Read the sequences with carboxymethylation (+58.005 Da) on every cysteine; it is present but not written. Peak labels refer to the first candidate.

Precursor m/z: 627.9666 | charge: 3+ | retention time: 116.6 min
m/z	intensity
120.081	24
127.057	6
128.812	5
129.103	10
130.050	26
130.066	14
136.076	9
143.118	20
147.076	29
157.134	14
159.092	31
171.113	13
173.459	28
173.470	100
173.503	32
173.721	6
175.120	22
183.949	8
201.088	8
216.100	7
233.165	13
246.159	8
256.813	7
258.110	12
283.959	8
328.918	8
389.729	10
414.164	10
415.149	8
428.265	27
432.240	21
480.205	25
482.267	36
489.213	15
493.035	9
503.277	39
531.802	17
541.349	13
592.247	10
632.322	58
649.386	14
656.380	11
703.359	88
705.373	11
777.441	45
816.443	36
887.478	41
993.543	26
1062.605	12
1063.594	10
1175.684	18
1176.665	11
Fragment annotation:
m/z 143.12: a2
m/z 159.09: imm W
m/z 171.11: b2
m/z 175.12: y1
m/z 246.16: y2
m/z 432.24: y3
m/z 503.28: y4
m/z 592.25: b5
m/z 632.32: y5
m/z 703.36: y6
m/z 816.44: y7
m/z 887.48: y8
ID: AVCM[+15.9949]LSNTTAIAEAWAR, 99%
Modified residues: oxidation on M4
Elemental formula: C79H128N22O27S2
Error: +1.0 ppm
Bond coverage: 10 of 16
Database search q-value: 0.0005
Neutral mass: 1880.878 Da
Order not fixed by the main ion series: A1-V2, C3-L5, S6-T9

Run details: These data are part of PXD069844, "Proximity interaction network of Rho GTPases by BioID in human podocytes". The sample was prepared from Homo sapiens. The sample: material: immortalized podocytes, streptavidin pulldown; treatment: BioID bait Rac1; genotype: wild type. Digestion was done with trypsin. For these measurements the instrument was Orbitrap Fusion.